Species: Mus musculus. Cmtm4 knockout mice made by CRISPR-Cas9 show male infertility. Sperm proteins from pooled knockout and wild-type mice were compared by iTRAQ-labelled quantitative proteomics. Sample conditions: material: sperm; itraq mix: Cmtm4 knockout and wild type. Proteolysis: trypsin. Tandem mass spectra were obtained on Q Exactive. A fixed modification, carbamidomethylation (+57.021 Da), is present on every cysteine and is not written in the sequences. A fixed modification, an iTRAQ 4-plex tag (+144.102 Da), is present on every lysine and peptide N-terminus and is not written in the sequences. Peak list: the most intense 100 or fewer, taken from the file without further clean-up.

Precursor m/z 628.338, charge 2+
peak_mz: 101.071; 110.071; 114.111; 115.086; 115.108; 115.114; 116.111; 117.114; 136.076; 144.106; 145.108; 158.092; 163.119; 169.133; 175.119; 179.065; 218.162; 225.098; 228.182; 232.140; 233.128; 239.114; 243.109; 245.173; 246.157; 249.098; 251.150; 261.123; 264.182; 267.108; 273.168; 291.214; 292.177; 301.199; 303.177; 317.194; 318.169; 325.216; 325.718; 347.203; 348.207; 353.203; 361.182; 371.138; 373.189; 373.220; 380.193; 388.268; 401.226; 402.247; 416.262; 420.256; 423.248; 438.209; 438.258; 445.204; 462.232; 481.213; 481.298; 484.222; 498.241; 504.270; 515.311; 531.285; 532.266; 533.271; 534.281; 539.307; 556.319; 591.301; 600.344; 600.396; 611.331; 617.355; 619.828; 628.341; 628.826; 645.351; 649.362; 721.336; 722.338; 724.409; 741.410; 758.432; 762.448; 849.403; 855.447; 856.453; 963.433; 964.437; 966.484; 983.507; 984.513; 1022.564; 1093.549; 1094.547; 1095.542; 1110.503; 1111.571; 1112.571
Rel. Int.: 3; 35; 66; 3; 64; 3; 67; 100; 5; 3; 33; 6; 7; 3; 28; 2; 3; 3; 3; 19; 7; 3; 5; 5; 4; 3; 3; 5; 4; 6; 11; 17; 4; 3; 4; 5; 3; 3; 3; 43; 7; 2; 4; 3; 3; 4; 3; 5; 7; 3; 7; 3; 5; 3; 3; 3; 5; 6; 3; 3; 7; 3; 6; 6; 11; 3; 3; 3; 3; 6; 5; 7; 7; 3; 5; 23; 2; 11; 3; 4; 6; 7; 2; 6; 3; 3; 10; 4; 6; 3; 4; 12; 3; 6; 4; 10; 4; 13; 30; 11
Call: QQMLLHEGR
Confidence: 99%
Theoretical neutral mass: 1254.6625 Da
Intensity explained: 62%
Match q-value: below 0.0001
Protein match: Beta-1,3-galactosyltransferase 6 (B3galt6, Q91Z92)
Residues: 286-294
Protein's organism: Mus musculus
Stretches of unproven order: none
Labelled peaks: 117.114 = reporter, 116.111 = reporter, 114.111 = reporter, 115.108 = reporter, 110.071 = imm H, 145.108 = whole tag, 175.119 = y1, 628.341 = prec++, 232.140 = y2, 983.507 = y8, 645.351 = b4, 532.266 = b3, 273.168 = b1, 855.447 = y7, 611.331 = y5, 724.409 = y6, 401.226 = b2, 498.241 = y4, 758.432 = b5, 158.092 = y1-NH3, 481.213 = y4-NH3, 619.828 = prec-NH3++, 245.173 = a1, 361.182 = y3, 966.484 = y8-NH3, 856.453 = y7 isotope, 617.355 = a4, 504.270 = a3, 115.114 = reporter, 101.071 = imm Q, 533.271 = b3 isotope, 984.513 = y8 isotope, 373.189 = int QML, 380.193 = int LHE, 741.410 = b5-NH3